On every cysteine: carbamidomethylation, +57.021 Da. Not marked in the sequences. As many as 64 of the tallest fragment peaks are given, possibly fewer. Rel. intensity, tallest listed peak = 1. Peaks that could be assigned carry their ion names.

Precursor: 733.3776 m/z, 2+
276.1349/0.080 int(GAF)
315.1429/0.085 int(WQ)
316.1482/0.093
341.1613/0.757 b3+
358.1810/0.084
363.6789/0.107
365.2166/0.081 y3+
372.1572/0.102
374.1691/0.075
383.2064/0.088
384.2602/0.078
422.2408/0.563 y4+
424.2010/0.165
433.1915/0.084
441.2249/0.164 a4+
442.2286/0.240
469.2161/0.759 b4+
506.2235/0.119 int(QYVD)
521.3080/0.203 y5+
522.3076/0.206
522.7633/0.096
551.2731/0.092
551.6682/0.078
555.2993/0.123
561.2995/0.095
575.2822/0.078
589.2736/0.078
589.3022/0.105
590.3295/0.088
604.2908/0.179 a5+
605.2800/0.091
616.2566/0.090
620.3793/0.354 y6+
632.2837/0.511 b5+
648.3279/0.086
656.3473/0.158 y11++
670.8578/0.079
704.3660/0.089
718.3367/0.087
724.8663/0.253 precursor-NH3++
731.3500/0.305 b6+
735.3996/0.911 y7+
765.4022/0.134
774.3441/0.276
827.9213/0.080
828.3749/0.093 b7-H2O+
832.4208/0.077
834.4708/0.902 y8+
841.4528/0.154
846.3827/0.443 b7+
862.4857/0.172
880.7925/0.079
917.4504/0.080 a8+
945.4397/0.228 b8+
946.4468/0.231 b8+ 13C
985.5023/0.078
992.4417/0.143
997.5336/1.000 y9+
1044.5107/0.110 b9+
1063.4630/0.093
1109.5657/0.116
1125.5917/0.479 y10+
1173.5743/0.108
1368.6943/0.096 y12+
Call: PGWQYVDVVGAFK
Confidence in the match: 99%
Competing matches: none
Theoretical neutral mass: 1464.7402 Da
Precursor error: +0.3 ppm
Matched intensity: 69%
Backbone bonds with an ion: 10 of 12
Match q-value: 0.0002
Stretches of unproven order: A11-K13

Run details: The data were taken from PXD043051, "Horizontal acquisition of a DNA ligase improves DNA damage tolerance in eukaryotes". The material is from Adineta vaga. The sample: material: whole animal soluble protein extract. Proteins were subjected to digestion with trypsin. Mass spectrometer used: timsTOF Pro.